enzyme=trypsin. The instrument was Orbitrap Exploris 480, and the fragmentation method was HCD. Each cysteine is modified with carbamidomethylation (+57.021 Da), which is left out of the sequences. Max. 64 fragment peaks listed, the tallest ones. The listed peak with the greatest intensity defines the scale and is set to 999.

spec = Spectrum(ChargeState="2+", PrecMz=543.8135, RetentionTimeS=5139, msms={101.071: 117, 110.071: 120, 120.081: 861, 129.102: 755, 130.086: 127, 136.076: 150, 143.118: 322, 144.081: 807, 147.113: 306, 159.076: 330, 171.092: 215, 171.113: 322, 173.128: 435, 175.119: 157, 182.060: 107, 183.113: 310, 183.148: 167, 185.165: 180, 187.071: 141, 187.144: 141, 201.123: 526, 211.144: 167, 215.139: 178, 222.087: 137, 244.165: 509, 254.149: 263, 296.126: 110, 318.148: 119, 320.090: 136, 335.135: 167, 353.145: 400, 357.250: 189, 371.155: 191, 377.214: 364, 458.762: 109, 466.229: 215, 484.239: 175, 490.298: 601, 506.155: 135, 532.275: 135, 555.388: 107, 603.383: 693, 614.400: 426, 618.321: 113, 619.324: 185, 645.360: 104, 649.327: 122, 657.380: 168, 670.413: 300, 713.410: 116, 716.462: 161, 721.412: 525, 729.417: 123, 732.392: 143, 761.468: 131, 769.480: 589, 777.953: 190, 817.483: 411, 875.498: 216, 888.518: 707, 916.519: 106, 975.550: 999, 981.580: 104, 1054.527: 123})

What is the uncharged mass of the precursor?
(m/z − 1.00728) × 2 = 1085.612 Da.

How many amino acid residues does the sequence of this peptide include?
Its length is 10 residues.

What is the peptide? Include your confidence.
(-17.03)-QASTLLLTTR, 0.99

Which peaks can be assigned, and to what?
immonium Q at 101.071 | y1 at 175.119 | b4-H2O at 353.145 | b4 at 371.155 | y3 at 377.214 | b5-H2O at 466.229 | b5 at 484.239 | y4 at 490.298 | y5 at 603.383 | y6 at 716.462

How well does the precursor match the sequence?
Theory gives m/z 543.8113; the error is then +4.0 ppm.

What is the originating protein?
Alpha-amylase (DWZ95_17540, A0A415N3C1, Bacteroides intestinalis), residues 457 to 466; the same sequence is also encoded elsewhere (other genes: 6).

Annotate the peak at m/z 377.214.
What appears at m/z 377.214 is y3, namely the last 3 residues (TTR), charge 1+.